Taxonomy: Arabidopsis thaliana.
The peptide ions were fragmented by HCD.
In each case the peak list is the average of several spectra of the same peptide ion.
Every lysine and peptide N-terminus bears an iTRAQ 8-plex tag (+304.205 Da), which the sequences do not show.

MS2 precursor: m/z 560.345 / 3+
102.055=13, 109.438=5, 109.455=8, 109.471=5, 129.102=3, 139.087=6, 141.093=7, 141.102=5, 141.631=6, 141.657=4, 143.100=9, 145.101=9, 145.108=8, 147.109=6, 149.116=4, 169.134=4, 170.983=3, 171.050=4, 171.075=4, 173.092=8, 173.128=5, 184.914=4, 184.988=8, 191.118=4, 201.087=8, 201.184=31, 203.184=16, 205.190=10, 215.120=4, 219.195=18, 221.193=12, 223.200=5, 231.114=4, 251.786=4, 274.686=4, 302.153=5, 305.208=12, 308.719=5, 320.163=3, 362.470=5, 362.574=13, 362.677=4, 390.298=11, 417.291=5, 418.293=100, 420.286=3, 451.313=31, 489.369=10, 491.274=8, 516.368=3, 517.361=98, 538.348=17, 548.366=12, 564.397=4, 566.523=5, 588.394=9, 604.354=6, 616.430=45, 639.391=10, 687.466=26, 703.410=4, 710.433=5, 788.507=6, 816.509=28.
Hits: {"IVAISLDDPK": "near certain, 99%"}
PTMs: only the fixed ones; Intensity explained: 39%; Cleavages seen: 6 of 9; From protein: Soluble inorganic pyrophosphatase 6, chloroplastic (PPA6, Q9LXC9); Residues: 213-222; Order taken from the database: I4-S5, L6-D8
Interpreted peaks: y2++ 274.686 | intact tag 305.208 | a1 390.298 | b1 418.293 | y1 451.313 | a2 489.369 | b2 517.361 | y2 548.366 | b3 588.394 | b5 788.507